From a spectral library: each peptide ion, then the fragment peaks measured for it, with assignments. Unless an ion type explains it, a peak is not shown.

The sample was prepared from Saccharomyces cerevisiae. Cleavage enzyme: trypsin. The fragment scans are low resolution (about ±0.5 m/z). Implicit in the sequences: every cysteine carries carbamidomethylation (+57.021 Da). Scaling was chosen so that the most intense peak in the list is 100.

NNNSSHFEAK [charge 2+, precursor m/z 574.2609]
201.16  30 <a(2) or y(2)-NH3>
212.11  39 <b(2)-NH3>
229.14  44 <b(2)>
347.23  41 <y(3)>
460.26  27 <y(8)++>
494.30  59 <y(4)>
517.28  100 <b(5)>
565.30  29 <precursor-H2O++>
631.36  43 <y(5)>
718.39  59 <y(6)>
801.36  32 <b(7)>
805.43  55 <y(7)>
913.38  37 <b(8)-NH3>
919.46  40 <y(8)>
Confidence in the match: firm